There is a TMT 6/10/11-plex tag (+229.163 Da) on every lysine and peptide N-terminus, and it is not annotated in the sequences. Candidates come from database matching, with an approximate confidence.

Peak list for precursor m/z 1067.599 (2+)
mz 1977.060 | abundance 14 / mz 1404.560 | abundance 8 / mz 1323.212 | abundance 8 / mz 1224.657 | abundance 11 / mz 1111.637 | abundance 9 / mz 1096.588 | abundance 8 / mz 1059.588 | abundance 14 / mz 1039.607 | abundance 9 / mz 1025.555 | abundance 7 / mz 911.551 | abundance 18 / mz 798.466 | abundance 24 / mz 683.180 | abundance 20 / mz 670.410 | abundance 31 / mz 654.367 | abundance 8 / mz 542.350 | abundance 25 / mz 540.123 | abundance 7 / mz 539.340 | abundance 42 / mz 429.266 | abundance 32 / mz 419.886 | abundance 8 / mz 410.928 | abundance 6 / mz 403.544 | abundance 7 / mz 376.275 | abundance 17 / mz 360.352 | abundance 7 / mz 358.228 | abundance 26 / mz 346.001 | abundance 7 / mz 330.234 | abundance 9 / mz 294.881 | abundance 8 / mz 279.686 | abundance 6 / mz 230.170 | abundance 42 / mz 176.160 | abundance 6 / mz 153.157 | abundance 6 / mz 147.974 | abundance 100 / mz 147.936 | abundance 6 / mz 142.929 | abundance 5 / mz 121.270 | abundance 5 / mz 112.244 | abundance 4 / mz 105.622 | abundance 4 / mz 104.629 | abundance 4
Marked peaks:
| m/z | ion |
|---|---|
| 376.275 | y1 |
| 539.340 | y2 |
| 654.367 | y3 |
| 358.228 | b1 |
| 429.266 | b2 |
| 542.350 | b3 |
| 670.410 | b4 |
| 798.466 | b5 |
| 911.551 | b6 |
| 1039.607 | b7 |
| 330.234 | a1 |
| 230.170 | intact tag |
Plausible peptides:
1) QALQQLQAQLEDYK, 0.99
Calculated monoisotopic mass: 2133.1836 Da; Cleavages seen: 10 of 13; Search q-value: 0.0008; Protein's organism: Canis lupus; Measured neutral mass: 2133.183 Da; Residues the ladder does not order: A8-E11

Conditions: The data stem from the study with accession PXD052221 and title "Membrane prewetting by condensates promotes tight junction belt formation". In terms of species, the sample is from Canis lupus familiaris. Experimental condition: strain: MDCK-II. Proteins were subjected to digestion with trypsin. Acquired on Orbitrap Fusion Lumos.